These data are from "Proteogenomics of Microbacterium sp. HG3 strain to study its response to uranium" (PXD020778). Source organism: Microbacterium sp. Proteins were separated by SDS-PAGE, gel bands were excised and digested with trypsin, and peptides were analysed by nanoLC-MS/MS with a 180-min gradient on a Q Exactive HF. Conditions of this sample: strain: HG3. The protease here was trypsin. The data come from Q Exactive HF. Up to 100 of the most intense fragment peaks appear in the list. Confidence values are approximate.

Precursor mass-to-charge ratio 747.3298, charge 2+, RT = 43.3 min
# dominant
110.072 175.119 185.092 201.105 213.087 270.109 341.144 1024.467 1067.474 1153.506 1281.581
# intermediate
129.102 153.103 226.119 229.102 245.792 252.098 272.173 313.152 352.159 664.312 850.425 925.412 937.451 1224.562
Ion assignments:
- 270.109: b3
- 1153.506: y9
- 1024.467: y8
- 213.087: b2
- 175.119: y1
- 1281.581: y11
- 185.092: a2
- 341.144: b4
- 1224.562: y10
- 664.312: y4
- 226.119: int. PGA
- 937.451: y7
- 252.098: b3-H2O
- 850.425: y6
- 313.152: a4
Top candidate: DPGAESSSVYYYR (0.99)
Precursor mass error: -1.3 ppm
Cleavages seen: 8 of 12
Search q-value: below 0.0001